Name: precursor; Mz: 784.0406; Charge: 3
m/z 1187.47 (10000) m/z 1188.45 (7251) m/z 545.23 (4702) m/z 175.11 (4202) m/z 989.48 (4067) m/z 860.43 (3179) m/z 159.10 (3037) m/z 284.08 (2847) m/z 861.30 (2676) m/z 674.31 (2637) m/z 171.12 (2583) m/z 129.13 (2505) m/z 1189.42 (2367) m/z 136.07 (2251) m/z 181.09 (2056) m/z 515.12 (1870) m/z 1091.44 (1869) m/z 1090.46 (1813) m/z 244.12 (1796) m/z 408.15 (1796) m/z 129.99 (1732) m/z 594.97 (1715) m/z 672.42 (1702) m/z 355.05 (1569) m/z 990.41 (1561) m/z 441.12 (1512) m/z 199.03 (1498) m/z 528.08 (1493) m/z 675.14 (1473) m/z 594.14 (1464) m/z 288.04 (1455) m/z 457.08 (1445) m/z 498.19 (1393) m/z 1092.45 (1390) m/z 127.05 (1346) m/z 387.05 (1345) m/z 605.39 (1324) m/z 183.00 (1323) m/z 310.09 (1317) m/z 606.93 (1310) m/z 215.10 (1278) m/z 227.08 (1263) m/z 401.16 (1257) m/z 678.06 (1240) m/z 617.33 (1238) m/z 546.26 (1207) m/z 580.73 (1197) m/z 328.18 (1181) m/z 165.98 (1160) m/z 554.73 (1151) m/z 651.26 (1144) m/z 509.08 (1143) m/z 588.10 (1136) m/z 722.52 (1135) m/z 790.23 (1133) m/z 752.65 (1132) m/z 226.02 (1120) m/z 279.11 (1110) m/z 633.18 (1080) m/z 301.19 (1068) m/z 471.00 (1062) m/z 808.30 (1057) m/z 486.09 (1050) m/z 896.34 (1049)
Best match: unidentified

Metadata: Biological source: Mus musculus. The study asks how inhibiting Hsp90 in the spinal cord changes mu-opioid receptor signaling and morphine pain relief in mice. For proteomics, spinal cord lysates from mice treated intrathecally with the Hsp90 inhibitor 17-AAG or with vehicle (3 mice each) were compared by label-free quantitative proteomics. The sample: material: spinal cord lysate; extract: SDS-PAGE gel slice, in-gel trypsin digest. The measurements were made on Orbitrap Fusion Lumos. Fragment tolerance: 0.5 m/z.